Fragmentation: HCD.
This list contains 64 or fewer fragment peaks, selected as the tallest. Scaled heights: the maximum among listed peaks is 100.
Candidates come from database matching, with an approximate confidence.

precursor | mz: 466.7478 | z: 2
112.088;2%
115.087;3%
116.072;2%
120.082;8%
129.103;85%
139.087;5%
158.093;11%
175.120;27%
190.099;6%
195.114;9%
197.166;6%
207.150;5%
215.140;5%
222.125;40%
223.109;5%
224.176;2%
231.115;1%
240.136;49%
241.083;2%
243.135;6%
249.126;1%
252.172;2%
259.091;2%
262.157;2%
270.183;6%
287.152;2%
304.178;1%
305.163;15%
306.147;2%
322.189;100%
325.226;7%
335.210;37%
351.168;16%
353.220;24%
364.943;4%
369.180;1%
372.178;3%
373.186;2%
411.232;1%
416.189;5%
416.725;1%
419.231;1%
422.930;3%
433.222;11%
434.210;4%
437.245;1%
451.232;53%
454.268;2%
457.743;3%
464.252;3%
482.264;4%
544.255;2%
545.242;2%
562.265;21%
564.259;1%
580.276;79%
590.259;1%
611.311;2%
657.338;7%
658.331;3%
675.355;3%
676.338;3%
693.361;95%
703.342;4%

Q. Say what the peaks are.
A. {"175.120": "y(1)", "322.189": "y(2)", "451.232": "y(3)", "580.276": "y(4)", "693.361": "y(5)", "411.232": "y(6)++", "240.136": "b(2)", "353.220": "b(3)", "482.264": "b(4)", "611.311": "b(5)", "158.093": "y(1)-NH3", "304.178": "y(2)-H2O", "305.163": "y(2)-NH3", "433.222": "y(3)-H2O", "434.210": "y(3)-NH3", "562.265": "y(4)-H2O", "675.355": "y(5)-H2O", "676.338": "y(5)-NH3", "222.125": "b(2)-H2O", "223.109": "b(2)-NH3", "335.210": "b(3)-H2O", "464.252": "b(4)-H2O", "325.226": "a(3)", "454.268": "a(4)", "457.743": "precursor-H2O++", "215.140": "internal LE-CO", "243.135": "internal LE", "372.178": "internal LEE", "112.088": "immonium R-NH3", "120.082": "immonium F"}

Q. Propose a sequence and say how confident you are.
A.
* (pyro)-QKLEEFR - 0.99

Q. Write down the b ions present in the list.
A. b2, b3, b4 and b5.

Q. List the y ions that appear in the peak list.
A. y1, y2, y3, y4, y5 and y6.

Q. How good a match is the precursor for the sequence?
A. We calculate m/z 466.7454, so the error is +5.1 ppm.

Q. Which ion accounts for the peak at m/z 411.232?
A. At m/z 411.232 the ion is y(6)++, which denotes the last 6 residues (KLEEFR), charge 2+.